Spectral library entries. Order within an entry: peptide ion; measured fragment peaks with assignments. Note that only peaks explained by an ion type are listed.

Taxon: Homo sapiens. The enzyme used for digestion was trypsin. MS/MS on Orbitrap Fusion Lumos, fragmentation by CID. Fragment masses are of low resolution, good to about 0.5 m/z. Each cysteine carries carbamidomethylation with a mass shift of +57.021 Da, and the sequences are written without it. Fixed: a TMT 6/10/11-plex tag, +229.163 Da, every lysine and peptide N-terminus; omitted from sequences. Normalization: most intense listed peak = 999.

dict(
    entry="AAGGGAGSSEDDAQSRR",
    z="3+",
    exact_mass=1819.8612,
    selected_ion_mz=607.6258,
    productMz=[175.18, 309.27, 366.76, 372.35, 401.28, 424.31, 486.37, 529.36, 532.41, 543.39, 544.51, 545.42, 593.77, 601.73, 614.36, 617.49, 671.44, 672.42, 715.44, 758.40, 761.09, 824.03, 830.53, 974.63, 1089.57, 1090.68, 1204.56, 1205.62],
    h=[59, 999, 948, 48, 187, 231, 59, 142, 86, 479, 53, 53, 219, 873, 106, 47, 206, 75, 91, 172, 336, 512, 125, 141, 416, 150, 380, 125],
    ann=["y1", "y5++", "y6++", "b2", "a3 or y3-NH3", "y7++", "b4", "y4-NH3", "y9++", "b5", "b5 isotope", "b11++", "b12-H2O++", "precursor-H2O+++", "b6", "y5", "b7", "b7 isotope", "y6-NH3", "b8", "y16++", "b16++", "y7-NH3", "b10", "b11", "b11 isotope", "b12", "b12 isotope"]
)
How sure: near certain

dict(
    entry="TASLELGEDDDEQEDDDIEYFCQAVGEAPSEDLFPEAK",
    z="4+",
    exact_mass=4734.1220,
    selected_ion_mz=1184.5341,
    productMz=[337.32, 376.31, 410.88, 447.40, 655.35, 673.45, 674.57, 681.47, 717.10, 731.49, 810.01, 820.51, 821.48, 844.56, 845.38, 933.50, 1030.71, 1112.65, 1306.36, 1330.55, 1361.68, 1362.78, 1375.68, 1432.66, 1487.96, 1509.95, 1550.37, 1559.38],
    h=[90, 56, 53, 79, 54, 999, 481, 304, 444, 103, 311, 221, 141, 155, 83, 52, 152, 253, 115, 111, 188, 90, 54, 55, 102, 374, 150, 675],
    ann=["y4++", "y1", "y5++", "y2", "y4-H2O", "y4", "y4 isotope", "y10++", "y11++", "b5", "y13++", "y5", "y5 isotope", "b6", "b6 isotope", "y6", "b8 or y7-H2O", "y18++", "y21-H2O++", "b21++", "y10", "y10 isotope", "b11", "y11", "y24++", "b24++", "b25-H2O++", "b25++"]
)
How sure: near certain

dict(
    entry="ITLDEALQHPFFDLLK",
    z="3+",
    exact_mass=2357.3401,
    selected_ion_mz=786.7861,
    productMz=[376.29, 489.43, 554.84, 602.51, 603.36, 626.03, 672.46, 687.55, 717.47, 801.62, 821.59, 864.67, 865.67, 872.43, 879.29, 985.69, 986.80, 992.38, 1008.91, 1011.67, 1108.66, 1109.65, 1113.64, 1114.57, 1250.71, 1251.67],
    h=[210, 180, 123, 367, 76, 498, 248, 87, 245, 115, 146, 252, 77, 298, 493, 250, 90, 195, 98, 101, 999, 638, 524, 430, 180, 99],
    ann=["y1", "y2", "y7++", "y3", "y3 isotope", "b9++", "b4", "y9++", "y4", "b5", "b12++", "y5", "y5 isotope", "b6", "b13++", "b7", "b7 isotope", "b15++", "y15++", "y6", "y7", "y7 isotope", "b8", "b8 isotope", "b9", "b9 isotope"]
)
How sure: near certain

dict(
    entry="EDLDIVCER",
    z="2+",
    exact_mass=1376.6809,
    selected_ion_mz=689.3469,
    productMz=[359.30, 474.27, 676.50, 677.64, 680.66, 702.38, 703.26, 815.47, 904.38, 905.37, 914.41, 915.51, 1019.45, 1203.59],
    h=[90, 488, 999, 251, 539, 702, 75, 124, 430, 94, 225, 98, 160, 151],
    ann=["b1", "b2", "y5", "y5 isotope", "precursor-H2O++", "b4", "b4 isotope", "b5", "y7", "y7 isotope", "b6", "b6 isotope", "y8", "b8"]
)
How sure: near certain